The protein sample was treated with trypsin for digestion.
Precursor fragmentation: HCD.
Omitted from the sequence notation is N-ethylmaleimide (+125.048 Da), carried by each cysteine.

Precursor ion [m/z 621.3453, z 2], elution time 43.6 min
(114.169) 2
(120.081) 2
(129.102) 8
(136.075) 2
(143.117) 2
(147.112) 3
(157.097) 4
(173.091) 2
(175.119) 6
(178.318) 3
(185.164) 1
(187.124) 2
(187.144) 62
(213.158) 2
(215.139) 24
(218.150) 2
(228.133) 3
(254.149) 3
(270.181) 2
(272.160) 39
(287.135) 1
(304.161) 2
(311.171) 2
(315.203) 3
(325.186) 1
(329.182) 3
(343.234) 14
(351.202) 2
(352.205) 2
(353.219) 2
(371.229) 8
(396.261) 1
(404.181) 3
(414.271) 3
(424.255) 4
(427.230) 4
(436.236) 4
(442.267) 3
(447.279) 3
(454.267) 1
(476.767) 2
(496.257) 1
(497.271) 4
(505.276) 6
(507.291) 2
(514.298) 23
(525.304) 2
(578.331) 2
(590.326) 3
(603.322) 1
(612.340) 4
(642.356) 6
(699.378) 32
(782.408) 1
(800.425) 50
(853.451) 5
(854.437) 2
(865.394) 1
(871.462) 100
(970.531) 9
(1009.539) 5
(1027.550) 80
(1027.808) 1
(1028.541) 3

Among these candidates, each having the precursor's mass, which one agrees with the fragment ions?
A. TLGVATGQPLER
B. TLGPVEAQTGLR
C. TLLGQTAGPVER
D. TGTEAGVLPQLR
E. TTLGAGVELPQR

A
Matched b and y ions by option: 14 for A, 5 for B, 4 for C, 1 for D and 2 for E.

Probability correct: 99%
Interpreted peaks: 129.102 -> int(GV-CO); 157.097 -> int(GV); 173.091 -> int(AT); 175.119 -> y1; 187.144 -> a2; 215.139 -> b2; 228.133 -> int(GVA); 254.149 -> b3-H2O; 270.181 -> int(LGV); 272.160 -> b3; 287.135 -> y2-NH3; 304.161 -> y2; 329.182 -> int(GVAT); 343.234 -> a4; 353.219 -> b4-H2O; 371.229 -> b4; 414.271 -> a5; 424.255 -> b5-H2O; 427.230 -> y8-H2O(2+); 436.236 -> y8(2+); 442.267 -> b5; 476.767 -> y9-H2O(2+); 497.271 -> y4-NH3; 505.276 -> y10-H2O(2+); 514.298 -> y4; 525.304 -> b6-H2O; 612.340 -> precursor-H2O(2+); 642.356 -> y5; 699.378 -> y6; 782.408 -> y7-H2O; 800.425 -> y7; 853.451 -> y8-H2O; 854.437 -> y8-NH3; 871.462 -> y8; 970.531 -> y9; 1009.539 -> y10-H2O; 1027.550 -> y10